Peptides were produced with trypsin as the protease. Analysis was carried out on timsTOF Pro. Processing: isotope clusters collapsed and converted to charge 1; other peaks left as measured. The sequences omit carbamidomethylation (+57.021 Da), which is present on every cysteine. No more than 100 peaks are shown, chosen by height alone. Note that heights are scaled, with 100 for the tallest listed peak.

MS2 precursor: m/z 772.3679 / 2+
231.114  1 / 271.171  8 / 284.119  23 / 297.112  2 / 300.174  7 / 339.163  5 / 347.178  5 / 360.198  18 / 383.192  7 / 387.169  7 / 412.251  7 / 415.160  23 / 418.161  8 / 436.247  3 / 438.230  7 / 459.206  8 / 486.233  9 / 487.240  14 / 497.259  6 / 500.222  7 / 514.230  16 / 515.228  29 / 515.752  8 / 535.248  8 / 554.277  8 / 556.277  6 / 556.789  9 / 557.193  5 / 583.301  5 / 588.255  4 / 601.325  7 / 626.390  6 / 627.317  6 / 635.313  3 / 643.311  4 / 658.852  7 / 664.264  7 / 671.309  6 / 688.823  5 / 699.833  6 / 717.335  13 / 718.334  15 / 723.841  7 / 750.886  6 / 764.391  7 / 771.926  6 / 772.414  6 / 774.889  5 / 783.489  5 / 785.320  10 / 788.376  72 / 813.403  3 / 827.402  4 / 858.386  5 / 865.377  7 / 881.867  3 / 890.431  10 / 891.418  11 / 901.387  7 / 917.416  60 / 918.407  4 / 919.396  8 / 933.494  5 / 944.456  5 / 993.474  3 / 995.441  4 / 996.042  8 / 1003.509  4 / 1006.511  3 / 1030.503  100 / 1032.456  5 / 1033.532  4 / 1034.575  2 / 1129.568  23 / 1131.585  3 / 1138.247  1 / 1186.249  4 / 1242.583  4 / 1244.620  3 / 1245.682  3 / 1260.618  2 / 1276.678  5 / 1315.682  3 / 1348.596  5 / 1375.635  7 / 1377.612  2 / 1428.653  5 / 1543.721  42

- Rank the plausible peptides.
  PADMVIEAYGHGQR [almost certain, 99%]

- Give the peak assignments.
  231.114 int MV; 284.119 b3; 360.198 y3; 387.169 a4; 415.160 b4; 459.206 y8^2; 486.233 a5; 497.259 y4; 514.230 b5; 515.752 y9^2; 554.277 y5; 556.277 y10-H2O^2; 627.317 b6; 717.335 y6; 723.841 y13^2; 788.376 y7; 827.402 b8; 917.416 y8; 1030.503 y9; 1129.568 y10; 1242.583 y11-H2O; 1260.618 y11; 1375.635 y12; 1428.653 y13-H2O; 1543.721 parent

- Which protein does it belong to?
  Pyridoxal phosphate homeostasis protein (Plpbp, Q9Z2Y8), residues 50 to 63.

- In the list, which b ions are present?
  b3, b4, b5, b6 and b8.